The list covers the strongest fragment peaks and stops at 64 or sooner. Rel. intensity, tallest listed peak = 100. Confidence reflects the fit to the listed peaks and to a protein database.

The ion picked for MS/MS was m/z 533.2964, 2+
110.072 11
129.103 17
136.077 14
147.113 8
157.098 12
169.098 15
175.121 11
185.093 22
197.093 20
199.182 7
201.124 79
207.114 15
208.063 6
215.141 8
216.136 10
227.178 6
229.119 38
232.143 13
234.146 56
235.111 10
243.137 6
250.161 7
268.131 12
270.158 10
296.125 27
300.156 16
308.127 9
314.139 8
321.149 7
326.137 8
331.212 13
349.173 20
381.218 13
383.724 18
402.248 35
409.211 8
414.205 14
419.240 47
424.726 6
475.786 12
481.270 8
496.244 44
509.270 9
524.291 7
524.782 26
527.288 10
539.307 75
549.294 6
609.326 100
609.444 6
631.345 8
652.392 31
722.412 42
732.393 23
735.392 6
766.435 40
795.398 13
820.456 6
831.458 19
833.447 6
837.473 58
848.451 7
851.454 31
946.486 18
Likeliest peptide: DIANLHAVGR
Confidence: confident, 99%
Modified residues: none
Monoisotopic mass: 1064.5727 Da
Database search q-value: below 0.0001
From protein: Protoporphyrinogen oxidase (C3Y92_18930, A0A4P6I568)
Order taken from the database: none
Fragment ions:
m/z 110.072: imm(H)
m/z 129.103: internal VG-CO
m/z 157.098: internal VG
m/z 175.121: y1+
m/z 201.124: a2+
m/z 229.119: b2+
m/z 232.143: y2+
m/z 270.158: y5++
m/z 300.156: b3+
m/z 331.212: y3+
m/z 383.724: y7++
m/z 402.248: y4+
m/z 409.211: b8-NH3++
m/z 414.205: b4+
m/z 419.240: y8++
m/z 475.786: y9++
m/z 509.270: b5-H2O+
m/z 524.291: precursor-H2O++
m/z 524.782: precursor-NH3++
m/z 527.288: b5+
m/z 539.307: y5+
m/z 652.392: y6+
m/z 735.392: b7+
m/z 766.435: y7+
m/z 820.456: y8-NH3+
m/z 837.473: y8+

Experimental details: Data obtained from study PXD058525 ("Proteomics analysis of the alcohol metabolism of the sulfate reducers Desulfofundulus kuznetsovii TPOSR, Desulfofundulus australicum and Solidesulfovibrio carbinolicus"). Recorded for this sample: material: cells; genotype: wild type; treatment: electron donor: methanol; dose: 20 mM; medium: sulfate basal medium with cobalt and vitamin B12; time: mid-exponential phase. The protease here was trypsin. Tandem mass spectra were obtained on Orbitrap Exploris 480 by means of HCD fragmentation.